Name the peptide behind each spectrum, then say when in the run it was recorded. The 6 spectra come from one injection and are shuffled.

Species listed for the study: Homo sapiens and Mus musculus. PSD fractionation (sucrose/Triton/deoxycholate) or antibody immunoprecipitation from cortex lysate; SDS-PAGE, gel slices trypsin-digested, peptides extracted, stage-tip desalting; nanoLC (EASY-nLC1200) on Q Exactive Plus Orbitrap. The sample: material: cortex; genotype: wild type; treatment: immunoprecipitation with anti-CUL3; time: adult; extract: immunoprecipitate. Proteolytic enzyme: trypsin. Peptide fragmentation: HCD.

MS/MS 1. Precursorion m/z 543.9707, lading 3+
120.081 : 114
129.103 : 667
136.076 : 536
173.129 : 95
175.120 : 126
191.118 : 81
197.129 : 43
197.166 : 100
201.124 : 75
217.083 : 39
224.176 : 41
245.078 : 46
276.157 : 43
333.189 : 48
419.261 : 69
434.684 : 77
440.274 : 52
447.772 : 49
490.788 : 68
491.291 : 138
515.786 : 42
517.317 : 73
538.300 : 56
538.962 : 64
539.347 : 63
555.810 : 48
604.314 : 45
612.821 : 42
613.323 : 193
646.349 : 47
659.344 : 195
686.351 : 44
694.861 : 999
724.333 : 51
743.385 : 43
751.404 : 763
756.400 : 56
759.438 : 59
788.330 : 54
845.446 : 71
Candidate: KLAGTERDLEAISAR, 99%
What each peak is: 173.129 [internal IS-CO], 175.120 [y1], 201.124 [internal IS], 224.176 [b2-H2O], 333.189 [y3], 515.786 [y9²⁺], 538.300 [prec-NH3³⁺], 646.349 [y6], 659.344 [y12²⁺], 686.351 [y13-NH3²⁺], 694.861 [y13²⁺], 751.404 [y14²⁺], 759.438 [y7]
RT (min): 41.6

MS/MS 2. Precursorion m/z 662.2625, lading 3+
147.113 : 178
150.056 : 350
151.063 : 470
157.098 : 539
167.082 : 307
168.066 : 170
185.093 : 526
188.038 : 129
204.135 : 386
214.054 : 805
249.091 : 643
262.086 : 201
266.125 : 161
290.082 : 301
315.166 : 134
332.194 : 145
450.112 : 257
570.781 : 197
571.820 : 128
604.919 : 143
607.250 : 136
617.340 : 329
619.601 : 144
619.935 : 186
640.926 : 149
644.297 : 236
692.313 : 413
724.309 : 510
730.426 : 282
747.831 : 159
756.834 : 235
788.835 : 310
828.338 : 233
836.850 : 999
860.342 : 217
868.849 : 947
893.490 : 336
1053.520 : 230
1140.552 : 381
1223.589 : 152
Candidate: TM(+15.99)C(+57.02)EC(+57.02)M(+15.99)SC(+57.02)YLREQGK, 99%
What each peak is: 147.113 [y1], 185.093 [b2-CH4SO], 204.135 [y2], 249.091 [b2], 262.086 [internal C(+57.02)E-CO], 290.082 [internal C(+57.02)E], 315.166 [y3-NH3], 332.194 [y3], 450.112 [internal C(+57.02)EC(+57.02)], 570.781 [y9²⁺], 617.340 [y5], 644.297 [y10²⁺], 692.313 [y11-CH4SO²⁺], 724.309 [y11²⁺], 730.426 [y6], 756.834 [y12-CH4SO²⁺], 788.835 [y12²⁺], 836.850 [y13-CH4SO²⁺], 860.342 [y13-NH3²⁺], 868.849 [y13²⁺], 893.490 [y7], 1053.520 [y8], 1140.552 [y9], 1223.589 [y10-CH4SO]
RT (min): 30.6

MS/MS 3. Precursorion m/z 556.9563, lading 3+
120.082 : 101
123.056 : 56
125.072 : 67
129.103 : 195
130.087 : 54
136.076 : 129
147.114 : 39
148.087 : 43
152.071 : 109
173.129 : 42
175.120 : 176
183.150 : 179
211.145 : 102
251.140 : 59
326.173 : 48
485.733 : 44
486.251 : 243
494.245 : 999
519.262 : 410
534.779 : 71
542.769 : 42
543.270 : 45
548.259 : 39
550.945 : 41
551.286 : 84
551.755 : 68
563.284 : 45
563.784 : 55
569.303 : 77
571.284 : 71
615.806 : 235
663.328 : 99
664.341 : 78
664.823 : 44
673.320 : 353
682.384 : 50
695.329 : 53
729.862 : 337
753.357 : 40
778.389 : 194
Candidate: LPLDKDPAREC(+57.02)AQR, 99%
What each peak is: 175.120 [y1], 183.150 [a2], 211.145 [b2], 326.173 [internal PLD], 485.733 [y8-NH3²⁺], 494.245 [y8²⁺], 519.262 [y13³⁺], 551.286 [prec-NH3³⁺], 551.755 [y9²⁺], 615.806 [y10²⁺], 673.320 [y11²⁺], 682.384 [b6], 729.862 [y12²⁺], 778.389 [y13²⁺]
RT (min): 31.5

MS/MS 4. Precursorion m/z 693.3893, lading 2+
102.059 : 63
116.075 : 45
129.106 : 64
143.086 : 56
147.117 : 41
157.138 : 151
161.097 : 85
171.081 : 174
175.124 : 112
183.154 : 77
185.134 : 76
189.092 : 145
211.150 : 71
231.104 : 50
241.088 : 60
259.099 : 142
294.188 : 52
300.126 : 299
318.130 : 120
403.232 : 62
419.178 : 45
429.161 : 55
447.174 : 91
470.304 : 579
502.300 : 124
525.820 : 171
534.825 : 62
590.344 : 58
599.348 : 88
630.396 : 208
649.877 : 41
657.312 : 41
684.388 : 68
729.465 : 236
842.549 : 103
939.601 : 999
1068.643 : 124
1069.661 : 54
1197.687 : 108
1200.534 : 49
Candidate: STEEPIVKVVER, 99%
What each peak is: 318.130 [b3], 403.232 [y3], 419.178 [a4], 429.161 [b4-H2O], 447.174 [b4], 470.304 [y8²⁺], 502.300 [y4], 525.820 [y9-H2O²⁺], 534.825 [y9²⁺], 590.344 [y10-H2O²⁺], 599.348 [y10²⁺], 630.396 [y5], 649.877 [y11²⁺], 657.312 [b6], 684.388 [prec-H2O²⁺], 729.465 [y6], 842.549 [y7], 939.601 [y8], 1068.643 [y9], 1197.687 [y10]
RT (min): 46.8

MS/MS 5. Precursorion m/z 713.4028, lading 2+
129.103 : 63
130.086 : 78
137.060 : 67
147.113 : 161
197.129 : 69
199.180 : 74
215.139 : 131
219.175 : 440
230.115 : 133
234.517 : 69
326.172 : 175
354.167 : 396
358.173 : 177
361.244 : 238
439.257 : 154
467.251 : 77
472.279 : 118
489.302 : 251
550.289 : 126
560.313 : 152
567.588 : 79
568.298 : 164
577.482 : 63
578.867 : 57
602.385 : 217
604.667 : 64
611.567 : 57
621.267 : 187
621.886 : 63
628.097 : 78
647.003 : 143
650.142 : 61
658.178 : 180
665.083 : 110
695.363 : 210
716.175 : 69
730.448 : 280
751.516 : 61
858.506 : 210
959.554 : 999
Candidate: (-17.03)-QELITQQIQTLK, 99%
What each peak is: 129.103 [y1-H2O], 130.086 [y1-NH3], 147.113 [y1], 197.129 [internal IT-H2O], 215.139 [internal IT], 230.115 [internal TQ], 326.172 [a3], 354.167 [b3], 358.173 [internal TQQ], 361.244 [y3], 439.257 [a4], 467.251 [b4], 472.279 [y4-NH3], 489.302 [y4], 550.289 [b5-H2O], 568.298 [b5], 602.385 [y5], 730.448 [y6], 858.506 [y7], 959.554 [y8]
RT (min): 87.6

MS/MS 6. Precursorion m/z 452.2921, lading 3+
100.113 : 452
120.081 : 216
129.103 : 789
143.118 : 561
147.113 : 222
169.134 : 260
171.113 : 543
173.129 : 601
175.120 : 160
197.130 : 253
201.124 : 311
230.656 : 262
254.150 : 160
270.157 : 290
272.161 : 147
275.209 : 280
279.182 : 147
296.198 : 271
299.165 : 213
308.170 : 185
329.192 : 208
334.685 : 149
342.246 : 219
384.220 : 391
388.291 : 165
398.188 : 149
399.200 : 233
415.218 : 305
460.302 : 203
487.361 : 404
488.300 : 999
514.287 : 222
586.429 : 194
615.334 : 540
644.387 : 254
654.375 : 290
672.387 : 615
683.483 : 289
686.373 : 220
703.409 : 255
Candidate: ARFLPSPVVIKK, 99%
What each peak is: 120.081 [Imm-F], 129.103 [y1-H2O], 147.113 [y1], 275.209 [y2], 296.198 [internal PVV], 342.246 [y6²⁺], 388.291 [y3], 460.302 [a4], 487.361 [y4], 488.300 [b4], 586.429 [y5], 644.387 [a6], 654.375 [b6-H2O], 672.387 [b6], 683.483 [y6]
RT (min): 46.9